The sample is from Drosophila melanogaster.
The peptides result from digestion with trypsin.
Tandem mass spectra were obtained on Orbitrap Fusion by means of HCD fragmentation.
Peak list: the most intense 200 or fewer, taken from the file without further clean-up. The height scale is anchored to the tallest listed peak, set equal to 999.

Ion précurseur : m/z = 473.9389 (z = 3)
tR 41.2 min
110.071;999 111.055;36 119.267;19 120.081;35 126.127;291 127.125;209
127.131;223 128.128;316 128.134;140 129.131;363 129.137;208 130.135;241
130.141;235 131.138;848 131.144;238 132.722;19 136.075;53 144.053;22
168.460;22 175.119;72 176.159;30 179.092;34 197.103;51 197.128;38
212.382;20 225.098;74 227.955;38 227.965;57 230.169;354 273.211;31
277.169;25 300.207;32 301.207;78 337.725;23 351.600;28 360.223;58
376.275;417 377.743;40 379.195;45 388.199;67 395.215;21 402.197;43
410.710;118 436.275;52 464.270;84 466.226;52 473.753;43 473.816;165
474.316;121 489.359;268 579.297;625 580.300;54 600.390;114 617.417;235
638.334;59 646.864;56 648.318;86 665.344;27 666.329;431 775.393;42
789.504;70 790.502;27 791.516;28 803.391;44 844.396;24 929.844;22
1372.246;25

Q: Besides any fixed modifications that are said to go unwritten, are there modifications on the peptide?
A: Yes, the peptide bears a TMT 6/10/11-plex tag on the N-terminus and a TMT 6/10/11-plex tag on K8.

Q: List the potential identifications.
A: (tmt)-AYDSHQLK(tmt)
Match probability: 0.99

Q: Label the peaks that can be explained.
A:
ion	m/z
immonium H	110.071
tag reporter	126.127
tag reporter	127.125
tag reporter	127.131
tag reporter	128.128
tag reporter	128.134
tag reporter	129.131
tag reporter	129.137
tag reporter	130.135
tag reporter	130.141
tag reporter	131.138
tag reporter	131.144
immonium Y	136.075
int. SH-28	197.103
int. SH	225.098
whole tag	230.169
a1	273.211
b1	301.207
y1	376.275
y4^2	377.743
b5^2	402.197
a2	436.275
b2	464.270
b6^2	466.226
y2	489.359
b3	579.297
b3+i	580.300
y3-17	600.390
y3	617.417
a4	638.334
b4-18	648.318
b4	666.329
a5	775.393
b5	803.391

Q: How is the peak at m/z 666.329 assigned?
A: The signal at m/z 666.329 corresponds to b4, namely the first 4 residues (AYDS), charge 1+.

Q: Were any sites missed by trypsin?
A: It has none.